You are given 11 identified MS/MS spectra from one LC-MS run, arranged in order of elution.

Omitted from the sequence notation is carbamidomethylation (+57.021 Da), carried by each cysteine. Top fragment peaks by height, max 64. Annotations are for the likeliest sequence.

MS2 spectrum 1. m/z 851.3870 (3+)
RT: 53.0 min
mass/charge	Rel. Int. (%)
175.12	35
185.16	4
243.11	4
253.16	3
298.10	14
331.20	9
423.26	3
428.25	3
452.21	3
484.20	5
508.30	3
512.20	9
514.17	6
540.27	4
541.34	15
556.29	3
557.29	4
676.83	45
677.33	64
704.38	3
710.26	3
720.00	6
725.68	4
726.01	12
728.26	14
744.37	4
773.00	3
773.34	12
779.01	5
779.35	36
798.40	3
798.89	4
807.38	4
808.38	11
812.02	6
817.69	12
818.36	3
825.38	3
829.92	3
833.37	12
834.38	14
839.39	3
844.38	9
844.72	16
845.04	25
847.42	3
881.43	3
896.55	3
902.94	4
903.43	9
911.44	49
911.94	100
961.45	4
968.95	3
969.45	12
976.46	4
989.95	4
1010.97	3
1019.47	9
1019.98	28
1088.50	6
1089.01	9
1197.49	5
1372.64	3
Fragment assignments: {"175.12": "y1 +R", "847.42": "y6", "976.46": "y7 +E", "676.83": "y10^2 +GYR", "798.40": "y12^2 +KD", "911.44": "y14^2 +PE", "968.95": "y15^2 +D", "1019.47": "y16^2 +T", "725.68": "y17^3 +H", "779.01": "y18^3 +C", "512.20": "b4", "728.26": "b6 +TD", "1197.49": "b10", "989.95": "b16^2", "902.94": "y14-17^2", "1010.97": "y16-17^2", "710.26": "b6-18", "484.20": "a4", "844.38": "p-18^3", "844.72": "p-17^3", "514.17": "internal DCHT", "677.33": "y10^2+i", "726.01": "y17^3+i", "779.35": "y18^3+i", "903.43": "y14-17^2+i", "911.94": "y14^2+i", "969.45": "y15^2+i", "1019.98": "y16^2+i"}
Likeliest peptide: VDCHTDPEKDGYREYLVCHR via the M+3 peak
Est. probability: 90%
Next best: none
Modified residues: only the fixed ones
Theoretical neutral mass: 2548.1223 Da
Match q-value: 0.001
Residues whose order the peaks leave open: V1-D2, P7-E8, K9-D10, G11-R13, Y15-L16, V17-H19

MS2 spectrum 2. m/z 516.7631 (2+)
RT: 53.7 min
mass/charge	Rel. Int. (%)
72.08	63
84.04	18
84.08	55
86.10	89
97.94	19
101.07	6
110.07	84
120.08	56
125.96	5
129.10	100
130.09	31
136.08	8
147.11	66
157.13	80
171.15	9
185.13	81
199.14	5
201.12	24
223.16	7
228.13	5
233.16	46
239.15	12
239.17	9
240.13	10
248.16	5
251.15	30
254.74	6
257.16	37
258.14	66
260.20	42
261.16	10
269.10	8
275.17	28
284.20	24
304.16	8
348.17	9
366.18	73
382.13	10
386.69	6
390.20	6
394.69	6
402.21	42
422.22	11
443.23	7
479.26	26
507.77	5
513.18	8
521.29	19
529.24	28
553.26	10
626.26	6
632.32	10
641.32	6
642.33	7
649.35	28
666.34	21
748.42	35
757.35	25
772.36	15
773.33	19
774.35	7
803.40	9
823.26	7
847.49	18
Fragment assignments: {"147.11": "y1 +K", "275.17": "y2 +Q", "390.20": "y3 +D", "553.26": "y4 +Y", "666.34": "y5 +L", "803.40": "y6 +H", "402.21": "y6^2", "366.18": "b3 +DLH", "479.26": "b4 +L", "240.13": "b4^2", "642.33": "b5 +Y", "757.35": "b6 +D", "129.10": "y1-18", "130.09": "y1-17", "257.16": "y2-18", "258.14": "y2-17", "348.17": "b3-18", "201.12": "a2", "529.24": "internal HLYD", "84.04": "immonium Q-17", "84.08": "immonium K-17", "86.10": "immonium L/I", "101.07": "immonium Q", "110.07": "immonium H", "136.08": "immonium Y"}
Likeliest peptide: DLHLYDQK via the M+1 peak
Est. probability: 99%
Next best: none
Modified residues: none
Theoretical neutral mass: 1030.5084 Da
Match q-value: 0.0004
Residues whose order the peaks leave open: D1-L2

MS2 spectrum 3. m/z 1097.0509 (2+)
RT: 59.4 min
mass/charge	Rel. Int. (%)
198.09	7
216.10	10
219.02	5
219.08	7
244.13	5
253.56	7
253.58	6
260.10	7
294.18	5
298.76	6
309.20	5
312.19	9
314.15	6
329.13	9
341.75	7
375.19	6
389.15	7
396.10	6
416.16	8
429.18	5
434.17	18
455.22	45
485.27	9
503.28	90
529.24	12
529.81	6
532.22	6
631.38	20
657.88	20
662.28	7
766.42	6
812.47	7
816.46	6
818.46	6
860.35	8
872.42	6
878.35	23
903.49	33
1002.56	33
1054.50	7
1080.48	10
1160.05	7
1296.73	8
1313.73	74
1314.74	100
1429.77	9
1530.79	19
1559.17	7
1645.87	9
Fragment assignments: {"503.28": "y5", "631.38": "y6 +K", "816.46": "y8 +GQ", "903.49": "y9 +S", "1002.56": "y10 +V", "1313.73": "y13 +PTI", "219.08": "b2 +MS", "434.17": "b4 +QS", "662.28": "b6 +LD", "878.35": "b8 +TD", "485.27": "y5-18", "329.13": "b3-18", "416.16": "b4-18", "529.24": "b5-18", "860.35": "b8-18", "198.09": "internal SQ-18", "216.10": "internal SQ", "244.13": "internal VSG", "294.18": "internal PTI-18", "312.19": "internal PTI", "1314.74": "y13+i"}
Likeliest peptide: MSQSLDTDPTIVSGQKPGTTK via the M+2 peak
Est. probability: 90%
Next best: none
Modified residues: none
Theoretical neutral mass: 2190.0838 Da
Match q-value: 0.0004
Residues whose order the peaks leave open: M1-S2, Q3-S4, L5-D6, T7-D8, P9-I11, G14-Q15, P17-K21

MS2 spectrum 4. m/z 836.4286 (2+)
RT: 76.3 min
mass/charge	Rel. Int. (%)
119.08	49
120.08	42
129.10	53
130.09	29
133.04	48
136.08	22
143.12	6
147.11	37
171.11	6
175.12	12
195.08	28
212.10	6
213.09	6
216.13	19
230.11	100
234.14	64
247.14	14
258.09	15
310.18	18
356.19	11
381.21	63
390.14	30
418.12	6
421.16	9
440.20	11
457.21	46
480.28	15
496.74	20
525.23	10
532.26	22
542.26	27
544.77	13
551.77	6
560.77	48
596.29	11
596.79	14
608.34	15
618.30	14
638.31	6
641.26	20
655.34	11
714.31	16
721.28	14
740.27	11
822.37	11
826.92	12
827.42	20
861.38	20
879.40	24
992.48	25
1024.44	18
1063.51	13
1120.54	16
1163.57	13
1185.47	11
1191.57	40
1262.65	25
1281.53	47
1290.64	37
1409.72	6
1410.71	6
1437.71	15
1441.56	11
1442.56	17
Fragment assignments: {"147.11": "y1 +K", "234.14": "y2 +S", "381.21": "y3 +F", "480.28": "y4 +V", "608.34": "y6 +GA", "457.21": "b4", "822.37": "b7 +TTY", "879.40": "b8 +G", "440.20": "b8^2", "992.48": "b9 +L", "496.74": "b9^2", "1063.51": "b10 +A", "532.26": "b10^2", "1120.54": "b11 +G", "560.77": "b11^2", "1191.57": "b12 +A", "596.29": "b12^2", "1290.64": "b13 +V", "1437.71": "b14 +F", "129.10": "y1-18", "130.09": "y1-17", "216.13": "y2-18", "861.38": "b8-18", "551.77": "b11-18^2", "1262.65": "a13", "1409.72": "a14", "826.92": "p-18^2", "827.42": "p-17^2", "143.12": "internal GL-28", "171.11": "internal GL", "120.08": "immonium F", "136.08": "immonium Y", "596.79": "b12^2+i", "1410.71": "a14+i"}
Likeliest peptide: RANDTTYGLAGAVFSK via the M+1 peak
Est. probability: 99%
Next best: none
Modified residues: none
Theoretical neutral mass: 1669.8424 Da
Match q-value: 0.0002
Residues whose order the peaks leave open: R1-D4, T5-Y7

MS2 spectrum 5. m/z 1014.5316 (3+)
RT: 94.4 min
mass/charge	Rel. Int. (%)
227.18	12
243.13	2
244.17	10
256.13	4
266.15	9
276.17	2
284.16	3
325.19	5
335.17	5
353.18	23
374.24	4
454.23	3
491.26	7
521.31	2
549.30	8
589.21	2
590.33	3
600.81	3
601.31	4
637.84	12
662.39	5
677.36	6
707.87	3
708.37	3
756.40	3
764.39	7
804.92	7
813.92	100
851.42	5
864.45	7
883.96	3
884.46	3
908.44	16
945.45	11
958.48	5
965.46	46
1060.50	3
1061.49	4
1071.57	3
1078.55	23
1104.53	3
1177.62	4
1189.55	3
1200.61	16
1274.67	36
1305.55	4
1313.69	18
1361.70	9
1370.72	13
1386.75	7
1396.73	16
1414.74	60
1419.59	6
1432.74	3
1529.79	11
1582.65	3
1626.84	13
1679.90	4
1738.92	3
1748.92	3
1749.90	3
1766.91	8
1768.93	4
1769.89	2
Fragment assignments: {"276.17": "y2 +TR", "491.26": "y4 +SQ", "590.33": "y5 +V", "677.36": "y6 +S", "764.39": "y7 +S", "851.42": "y8 +S", "908.44": "y9 +G", "965.46": "y10 +G", "1078.55": "y11 +L", "1177.62": "y12 +V", "1274.67": "y13 +P", "637.84": "y13^2", "1361.70": "y14 +S", "1432.74": "y15 +A", "1529.79": "y16 +P", "1626.84": "y17 +P", "813.92": "y17^2", "864.45": "y18^2 +T", "227.18": "b2 +LL", "958.48": "b8", "1071.57": "b9 +L", "1200.61": "b10 +E", "600.81": "b10^2", "1313.69": "b11 +I", "1414.74": "b12 +T", "707.87": "b12^2", "756.40": "b13^2 +P", "804.92": "b14^2 +P", "1679.90": "b15 +A", "1766.91": "b16 +S", "883.96": "b16^2", "1396.73": "b12-18", "1748.92": "b16-18", "1749.90": "b16-17", "1386.75": "a12", "1738.92": "a16", "243.13": "internal LE", "256.13": "internal PAS", "266.15": "internal PPA", "284.16": "internal SPV", "353.18": "internal PPAS", "549.30": "internal PPASPV", "601.31": "b10^2+i", "708.37": "b12^2+i", "884.46": "b16^2+i"}
Likeliest peptide: LLESEETRLEITPPASPVLGGSSSVSQTR via the M+1 peak
Est. probability: 99%
Next best: none
Modified residues: none
Theoretical neutral mass: 3039.5724 Da
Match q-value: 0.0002
Residues whose order the peaks leave open: E3-R8, S26-Q27, T28-R29

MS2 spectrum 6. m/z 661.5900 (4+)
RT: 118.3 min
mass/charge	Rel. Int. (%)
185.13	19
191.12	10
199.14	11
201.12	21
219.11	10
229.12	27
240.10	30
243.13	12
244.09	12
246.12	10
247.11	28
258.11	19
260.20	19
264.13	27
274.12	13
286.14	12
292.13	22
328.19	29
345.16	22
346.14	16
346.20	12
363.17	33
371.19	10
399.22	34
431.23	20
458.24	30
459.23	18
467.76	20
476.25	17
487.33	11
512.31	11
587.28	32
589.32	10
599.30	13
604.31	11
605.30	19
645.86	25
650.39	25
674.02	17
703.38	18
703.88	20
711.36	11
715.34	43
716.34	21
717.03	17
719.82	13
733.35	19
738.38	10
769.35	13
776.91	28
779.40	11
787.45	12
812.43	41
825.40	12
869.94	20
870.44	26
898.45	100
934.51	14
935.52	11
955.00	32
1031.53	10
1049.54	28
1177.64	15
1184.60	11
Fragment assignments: {"260.20": "y2 +LK", "487.33": "y4 +QV", "650.39": "y5 +Y", "787.45": "y6 +H", "934.51": "y7 +F", "467.76": "y7^2", "1049.54": "y8 +D", "1177.64": "y9 +K", "589.32": "y9^2", "645.86": "y10^2 +L", "703.38": "y11^2 +D", "776.91": "y12^2 +F", "812.43": "y13^2 +A", "869.94": "y14^2 +D", "898.45": "y15^2 +G", "599.30": "y15^3", "955.00": "y16^2 +L", "292.13": "b2 +QY", "363.17": "b3 +A", "476.25": "b4 +I", "605.30": "b5 +E", "733.35": "b6 +Q", "1031.53": "y8-18", "274.12": "b2-18", "345.16": "b3-18", "346.14": "b3-17", "458.24": "b4-18", "459.23": "b4-17", "587.28": "b5-18", "715.34": "b6-18", "264.13": "a2", "185.13": "internal AI", "191.12": "internal AF-28", "201.12": "internal DL-28", "219.11": "internal AF", "229.12": "internal DL", "240.10": "internal EQ-18", "243.13": "internal IE", "244.09": "internal GDA", "258.11": "internal EQ", "286.14": "internal LGD", "371.19": "internal IEQ", "870.44": "y14^2+i"}
Likeliest peptide: QYAIEQLGDAFDLKDFHYQVLK via the M+2 peak
Est. probability: 99%
Next best: none
Modified residues: none
Theoretical neutral mass: 2640.3224 Da
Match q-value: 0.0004
Residues whose order the peaks leave open: Q1-Y2, Q19-V20, L21-K22

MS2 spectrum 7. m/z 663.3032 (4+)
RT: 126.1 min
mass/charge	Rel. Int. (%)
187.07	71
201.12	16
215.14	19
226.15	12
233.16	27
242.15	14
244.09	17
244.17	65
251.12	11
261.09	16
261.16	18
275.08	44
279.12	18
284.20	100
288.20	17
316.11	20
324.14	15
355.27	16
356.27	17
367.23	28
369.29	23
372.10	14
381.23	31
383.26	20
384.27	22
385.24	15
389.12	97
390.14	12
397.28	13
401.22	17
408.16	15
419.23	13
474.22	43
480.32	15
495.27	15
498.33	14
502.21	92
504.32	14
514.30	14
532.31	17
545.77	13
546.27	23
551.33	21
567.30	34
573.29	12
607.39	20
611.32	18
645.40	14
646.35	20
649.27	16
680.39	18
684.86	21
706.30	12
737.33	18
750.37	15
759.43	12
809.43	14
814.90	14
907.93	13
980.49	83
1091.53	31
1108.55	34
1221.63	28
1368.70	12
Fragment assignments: {"244.17": "y2 +PK", "381.23": "y3 +H", "567.30": "y4 +W", "680.39": "y5 +I", "809.43": "y6 +E", "980.49": "y8 +GN", "1108.55": "y9 +Q", "1221.63": "y10 +L", "611.32": "y10^2", "1368.70": "y11 +F", "684.86": "y11^2", "750.37": "y12^2 +M", "814.90": "y13^2 +E", "907.93": "y15^2 +GE", "275.08": "b2 +CN", "389.12": "b3 +N", "502.21": "b4 +I", "649.27": "b5 +F", "706.30": "b6 +G", "226.15": "y2-18", "1091.53": "y9-17", "545.77": "y9-18^2", "546.27": "y9-17^2", "372.10": "b3-17", "474.22": "a4", "187.07": "internal GE", "233.16": "internal IF-28", "242.15": "internal LQ", "244.09": "internal NE", "251.12": "internal MF-28", "261.09": "internal EM", "261.16": "internal IF", "279.12": "internal MF", "316.11": "internal EGE", "324.14": "internal WH", "408.16": "internal EMF"}
Likeliest peptide: CNNIFGEGEEMFLQGNEIWHPK via the M+1 peak
Est. probability: 99%
Next best: none
Modified residues: only the fixed ones
Theoretical neutral mass: 2648.1788 Da
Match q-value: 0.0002
Residues whose order the peaks leave open: C1-N2, G8-E9, G15-N16, P21-K22

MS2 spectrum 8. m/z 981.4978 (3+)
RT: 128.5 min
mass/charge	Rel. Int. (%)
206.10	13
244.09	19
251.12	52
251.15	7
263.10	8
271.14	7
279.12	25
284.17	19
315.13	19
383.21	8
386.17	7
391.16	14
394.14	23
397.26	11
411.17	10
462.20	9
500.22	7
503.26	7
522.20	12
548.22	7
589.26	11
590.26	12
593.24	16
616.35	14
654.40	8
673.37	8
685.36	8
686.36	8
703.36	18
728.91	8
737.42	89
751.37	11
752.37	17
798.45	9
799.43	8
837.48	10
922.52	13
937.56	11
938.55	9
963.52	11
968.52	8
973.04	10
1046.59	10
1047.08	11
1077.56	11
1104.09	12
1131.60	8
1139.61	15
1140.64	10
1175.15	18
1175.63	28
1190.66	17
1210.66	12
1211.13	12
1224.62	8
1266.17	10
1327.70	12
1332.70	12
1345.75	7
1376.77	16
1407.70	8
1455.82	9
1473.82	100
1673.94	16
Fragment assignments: {"284.17": "y2 +HK", "397.26": "y3 +L", "654.40": "y6 +SAV", "1376.77": "y12", "1473.82": "y13 +P", "737.42": "y13^2", "1673.94": "y15 +SL", "837.48": "y15^2", "922.52": "y17^2 +GI", "973.04": "y18^2 +T", "1046.59": "y19^2 +F", "1104.09": "y20^2 +D", "1139.61": "y21^2 +A", "1175.15": "y22^2 +A", "1210.66": "y23^2 +A", "279.12": "b2 +MF", "394.14": "b3 +D", "522.20": "b4 +Q", "593.24": "b5 +A", "1455.82": "y13-18", "728.91": "y13-17^2", "1266.17": "y24-17^2", "251.12": "a2", "244.09": "internal DQ", "251.15": "internal HL", "263.10": "internal FD", "271.14": "internal QAA", "315.13": "internal DQA", "386.17": "internal DQAA", "391.16": "internal FDQ"}
Likeliest peptide: MFDQAAADFTGISLPPEHLFVSAVLHK via the M+1 peak
Est. probability: 99%
Next best: none
Modified residues: none
Theoretical neutral mass: 2940.4844 Da
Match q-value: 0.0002
Residues whose order the peaks leave open: M1-F2, G11-I12, S13-L14, P16-V21, S22-V24, H26-K27

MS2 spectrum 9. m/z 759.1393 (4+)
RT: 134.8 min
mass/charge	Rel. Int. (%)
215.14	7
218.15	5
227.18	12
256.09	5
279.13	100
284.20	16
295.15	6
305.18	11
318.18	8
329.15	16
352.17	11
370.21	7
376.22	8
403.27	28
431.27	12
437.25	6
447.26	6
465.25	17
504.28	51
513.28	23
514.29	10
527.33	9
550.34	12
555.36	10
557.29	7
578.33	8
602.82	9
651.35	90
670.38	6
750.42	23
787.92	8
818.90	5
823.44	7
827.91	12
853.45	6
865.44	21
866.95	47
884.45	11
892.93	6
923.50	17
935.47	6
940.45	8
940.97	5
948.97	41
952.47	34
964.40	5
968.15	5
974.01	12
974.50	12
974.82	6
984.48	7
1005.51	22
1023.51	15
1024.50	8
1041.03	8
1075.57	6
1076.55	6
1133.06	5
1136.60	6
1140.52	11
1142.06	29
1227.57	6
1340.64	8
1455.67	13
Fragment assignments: {"218.15": "y2 +AK", "305.18": "y3 +S", "376.22": "y4 +A", "447.26": "y5 +A", "504.28": "y6 +G", "651.35": "y7 +F", "750.42": "y8 +V", "865.44": "y9 +D", "952.47": "y10 +S", "1023.51": "y11 +A", "1136.60": "y12 +L", "527.33": "b5", "853.45": "b8 +PND", "1140.52": "b11 +DGD", "1340.64": "b13 +SL", "1455.67": "b14 +D", "827.91": "b16^2 +KA", "884.45": "b17^2 +L", "948.97": "b18^2 +E", "1005.51": "b19^2 +L", "1041.03": "b20^2 +A", "1142.06": "b22^2 +SD", "1024.50": "y21-17^2", "818.90": "b16-18^2", "940.45": "b18-17^2", "1133.06": "b22-18^2"}
Likeliest peptide: ISGIRPNDDGDSLDKALELASDVFGAASAK via the M+1 peak
Est. probability: 99%
Next best: none
Modified residues: none
Theoretical neutral mass: 3031.5098 Da
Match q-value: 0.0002
Residues whose order the peaks leave open: I1-R5, P6-D8, D9-D11, S12-L13, K15-A16, A29-K30

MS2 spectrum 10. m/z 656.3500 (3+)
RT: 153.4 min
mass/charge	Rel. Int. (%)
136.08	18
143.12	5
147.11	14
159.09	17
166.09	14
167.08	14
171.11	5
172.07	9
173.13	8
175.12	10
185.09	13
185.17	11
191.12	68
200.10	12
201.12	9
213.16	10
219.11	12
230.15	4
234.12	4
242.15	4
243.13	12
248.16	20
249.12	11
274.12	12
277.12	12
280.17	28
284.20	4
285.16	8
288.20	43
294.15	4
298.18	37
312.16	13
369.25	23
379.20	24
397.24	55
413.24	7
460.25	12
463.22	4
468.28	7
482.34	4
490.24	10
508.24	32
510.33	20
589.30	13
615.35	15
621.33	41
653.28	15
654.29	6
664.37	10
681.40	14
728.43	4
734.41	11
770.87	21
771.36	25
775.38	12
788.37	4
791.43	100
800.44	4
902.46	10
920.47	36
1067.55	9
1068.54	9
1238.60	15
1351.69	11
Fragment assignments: {"147.11": "y1 +K", "248.16": "y2 +T", "379.20": "y3 +M", "508.24": "y4 +E", "621.33": "y5 +L", "734.41": "y6 +L", "791.43": "y7 +G", "920.47": "y8 +E", "1067.55": "y9 +F", "1238.60": "y11 +GN", "1351.69": "y12 +I", "219.11": "b2 +AF", "615.35": "b6", "728.43": "b7 +I", "230.15": "y2-18", "490.24": "y4-18", "902.46": "y8-18", "191.12": "a2", "143.12": "internal IG-28", "167.08": "internal PS-18", "171.11": "internal IG", "172.07": "internal GN", "173.13": "internal SL-28", "185.09": "internal PS", "185.17": "internal LV-28", "201.12": "internal SL", "213.16": "internal LV", "243.13": "internal LE", "249.12": "internal FE-28", "277.12": "internal FE", "280.17": "internal PSL-18", "284.20": "internal GLL", "285.16": "internal IGN", "298.18": "internal PSL", "397.24": "internal PSLV", "510.33": "internal PSLVI"}
Likeliest peptide: AFPSLVIGNFEGLLEMTK via the M+1 peak
Est. probability: 99%
Next best: none
Modified residues: none
Theoretical neutral mass: 1965.0281 Da
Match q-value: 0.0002
Residues whose order the peaks leave open: A1-F2, P3-V6, G8-N9

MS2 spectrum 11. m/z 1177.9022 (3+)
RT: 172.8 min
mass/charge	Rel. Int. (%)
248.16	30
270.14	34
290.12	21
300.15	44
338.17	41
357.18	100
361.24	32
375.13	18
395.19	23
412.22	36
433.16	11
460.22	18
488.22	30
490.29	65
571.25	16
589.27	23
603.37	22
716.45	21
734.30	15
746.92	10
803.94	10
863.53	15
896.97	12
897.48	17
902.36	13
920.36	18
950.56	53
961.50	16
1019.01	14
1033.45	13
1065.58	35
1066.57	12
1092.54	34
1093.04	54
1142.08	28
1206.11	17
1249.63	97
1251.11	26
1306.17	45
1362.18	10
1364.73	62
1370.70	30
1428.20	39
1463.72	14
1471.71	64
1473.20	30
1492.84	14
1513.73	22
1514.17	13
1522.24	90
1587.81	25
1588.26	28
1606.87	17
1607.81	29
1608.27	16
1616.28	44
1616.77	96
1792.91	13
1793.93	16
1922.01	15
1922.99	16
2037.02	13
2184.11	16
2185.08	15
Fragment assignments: {"248.16": "y2 +TK", "361.24": "y3 +I", "490.29": "y4 +E", "603.37": "y5 +I", "716.45": "y6 +L", "863.53": "y7 +F", "950.56": "y8 +S", "1065.58": "y9 +D", "1364.73": "y12 +GEL", "1492.84": "y13 +K", "746.92": "y13^2", "1606.87": "y14 +N", "803.94": "y14^2", "896.97": "y15^2 +W", "1922.01": "y16 +E", "961.50": "y16^2", "2037.02": "y17 +D", "1019.01": "y17^2", "2184.11": "y18 +F", "1092.54": "y18^2", "1142.08": "y19^2 +V", "1206.11": "y20^2 +Q", "1249.63": "y21^2 +S", "1306.17": "y22^2 +I", "1370.70": "y23^2 +E", "1428.20": "y24^2 +D", "1471.71": "y25^2 +S", "1522.24": "y26^2 +T", "1616.28": "y28^2 +GM", "300.15": "b3 +DAL", "357.18": "b4 +G", "488.22": "b5 +M", "589.27": "b6 +T", "920.36": "b9 +SDE", "1033.45": "b10 +I", "1362.18": "y23-17^2", "1513.73": "y26-17^2", "571.25": "b6-18", "902.36": "b9-18", "460.22": "a5", "290.12": "internal GMT", "433.16": "internal TSDE", "1093.04": "y18^2+i", "1616.77": "y28^2+i"}
Likeliest peptide: DALGMTSDEISQVFDEWNKGELDSFLIEITK via the M+1 peak
Est. probability: 99%
Next best: none
Modified residues: none
Theoretical neutral mass: 3529.6810 Da
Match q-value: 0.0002
Residues whose order the peaks leave open: D1-L3, G20-L22, T30-K31

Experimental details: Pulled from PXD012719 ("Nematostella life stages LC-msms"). Sampled organism(s): Nematostella vectensis. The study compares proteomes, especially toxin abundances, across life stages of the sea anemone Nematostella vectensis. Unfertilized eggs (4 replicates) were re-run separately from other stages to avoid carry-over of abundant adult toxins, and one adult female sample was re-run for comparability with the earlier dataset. Protease for the digest: trypsin. Precursors were fragmented using HCD; instrument: Q Exactive.